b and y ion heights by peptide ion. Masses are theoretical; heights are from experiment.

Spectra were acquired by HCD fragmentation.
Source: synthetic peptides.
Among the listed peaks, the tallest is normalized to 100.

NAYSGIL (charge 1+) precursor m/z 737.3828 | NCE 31
186.09 ... 53 = b2
245.19 ... 6 = y2
349.15 ... 100 = b3
389.24 ... 7 = y4
436.18 ... 10 = b4
493.20 ... 27 = b5
552.30 ... 7 = y5
606.29 ... 14 = b6

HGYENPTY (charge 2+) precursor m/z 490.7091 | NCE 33
182.08 ... 20 = y1
195.09 ... 14 = b2
283.13 ... 5 = y2
301.12 ... 2 = b5²⁺
358.15 ... 13 = b3
380.18 ... 5 = y3
400.17 ... 2 = b7²⁺
487.19 ... 21 = b4
601.24 ... 100 = b5
698.29 ... 1 = b6
799.34 ... 3 = b7

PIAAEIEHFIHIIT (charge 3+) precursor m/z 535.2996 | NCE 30
120.07 ... 4 = y1
211.14 ... 19 = b2
233.15 ... 18 = y2
282.18 ... 7 = b3
353.22 ... 3 = b4
431.23 ... 5 = b8²⁺
440.76 ... 1 = y7²⁺
482.26 ... 6 = b5
483.29 ... 3 = y4
504.76 ... 12 = b9²⁺
561.30 ... 7 = b10²⁺
595.34 ... 3 = b6
596.38 ... 2 = y5
629.83 ... 100 = b11²⁺
661.86 ... 2 = y11²⁺
686.37 ... 9 = b12²⁺
697.38 ... 10 = y12²⁺
724.39 ... 2 = b7
743.45 ... 1 = y6
753.92 ... 3 = y13²⁺
861.45 ... 2 = b8
880.50 ... 2 = y7
1008.51 ... 3 = b9
1009.55 ... 3 = y8
1121.60 ... 16 = b10
1258.66 ... 1 = b11

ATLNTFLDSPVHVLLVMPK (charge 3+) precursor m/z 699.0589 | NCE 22
173.09 ... 11 = b2
244.17 ... 11 = y2
375.21 ... 6 = y3
468.79 ... 3 = y8²⁺
501.27 ... 6 = b5
566.85 ... 3 = y10²⁺
610.37 ... 17 = y11²⁺
648.34 ... 6 = b6
667.88 ... 17 = y12²⁺
698.37 ... 100 = b13²⁺
724.42 ... 34 = y13²⁺
797.95 ... 54 = y14²⁺
848.48 ... 40 = y15²⁺
876.45 ... 3 = b8
905.50 ... 60 = y16²⁺
962.04 ... 40 = y17²⁺

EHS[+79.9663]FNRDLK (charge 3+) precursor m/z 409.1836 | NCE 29
147.11 ... 70 = y1
260.20 ... 100 = y2
267.11 ... 26 = b2
323.19 ... 2 = y5²⁺
375.22 ... 3 = y3
396.72 ... 9 = y6²⁺
480.22 ... 3 = y7²⁺
483.68 ... 7 = b7²⁺
540.22 ... 9 = b8²⁺
548.75 ... 2 = y8²⁺
645.37 ... 3 = y5

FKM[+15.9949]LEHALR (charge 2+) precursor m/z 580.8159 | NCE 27
175.12 ... 21 = y1
276.17 ... 65 = b2
288.20 ... 8 = y2
359.24 ... 13 = y3
423.21 ... 13 = b3
443.23 ... 40 = y7²⁺
496.30 ... 46 = y4
507.28 ... 55 = y8²⁺
536.29 ... 8 = b4
625.34 ... 35 = y5
665.33 ... 11 = b5
738.43 ... 55 = y6
802.39 ... 8 = b6
873.43 ... 4 = b7
885.46 ... 100 = y7
986.51 ... 9 = b8